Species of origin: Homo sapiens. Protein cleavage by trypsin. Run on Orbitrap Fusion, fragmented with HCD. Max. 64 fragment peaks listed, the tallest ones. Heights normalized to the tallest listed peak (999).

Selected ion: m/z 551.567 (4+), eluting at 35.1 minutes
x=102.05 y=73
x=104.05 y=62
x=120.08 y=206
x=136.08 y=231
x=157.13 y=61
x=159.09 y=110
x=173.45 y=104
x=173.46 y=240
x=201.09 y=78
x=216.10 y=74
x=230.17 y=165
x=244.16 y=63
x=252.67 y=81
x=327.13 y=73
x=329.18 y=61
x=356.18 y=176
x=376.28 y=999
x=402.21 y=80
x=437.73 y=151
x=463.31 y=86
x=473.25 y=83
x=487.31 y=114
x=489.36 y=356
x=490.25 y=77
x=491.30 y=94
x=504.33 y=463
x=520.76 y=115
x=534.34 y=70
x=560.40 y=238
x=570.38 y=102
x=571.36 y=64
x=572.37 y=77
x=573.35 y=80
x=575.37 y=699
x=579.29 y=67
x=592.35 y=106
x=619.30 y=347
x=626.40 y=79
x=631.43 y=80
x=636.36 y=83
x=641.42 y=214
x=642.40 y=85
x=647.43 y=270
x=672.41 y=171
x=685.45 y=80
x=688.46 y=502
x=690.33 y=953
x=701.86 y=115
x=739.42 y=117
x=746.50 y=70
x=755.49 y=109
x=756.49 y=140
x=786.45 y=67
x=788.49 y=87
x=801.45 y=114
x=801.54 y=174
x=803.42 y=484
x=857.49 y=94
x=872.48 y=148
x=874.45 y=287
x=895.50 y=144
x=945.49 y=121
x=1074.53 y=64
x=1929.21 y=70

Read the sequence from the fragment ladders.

Neutral precursor mass: 2202.239 Da, from m/z 551.567 at charge 4+.

y ions: C-terminus first, starting mass water plus a proton (19.018):
y1 376.28: +357.26 = K(+229.16)
y2 504.33: +128.05 = Q
y3 575.37: +71.04 = A
y4 688.46: +113.09 = L/I
y5 801.54: +113.08 = L/I
From the last y ion to the intact peptide (MH+): 1401.71 = an unassigned stretch

The b series is read from the N-terminus and starts from a proton (1.007):
b2 490.25: +489.24 = a gap, perhaps E + M, after taking off the terminal +229.16
b3 619.30: +129.05 = E
b4 690.33: +71.03 = A
b5 803.42: +113.09 = L/I
b6 874.45: +71.03 = A
b7 945.49: +71.04 = A
b8 1074.53: +129.04 = E

Across the two ladders, b 1074.53 to the complement of y 801.54: 328.18 = an unassigned stretch

From these steps alone: <489.24>EALAAE<328.18>LLAQK(+229.16). L = Leu or Ile.

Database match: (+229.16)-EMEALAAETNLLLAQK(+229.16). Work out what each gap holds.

- (+229.16)-EM: calculated 489.246, observed 489.24
- TNL: calculated 328.175, observed 328.18
Whole peptide: calculated 2202.234 Da, measured 2202.239.

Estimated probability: 99%
Fragment assignments:
376.28 y1
690.33 b4
575.37 y3
688.46 y4
803.42 b5
504.33 y2
619.30 b3
874.45 b6
801.54 y5
230.17 whole tag
945.49 b7
487.31 y2-17
252.67 y2(2+)
201.09 EA internal
490.25 b2
216.10 TN internal
102.05 immonium E
1074.53 b8
244.16 y2-17(2+)
104.05 immonium M
329.18 TNL internal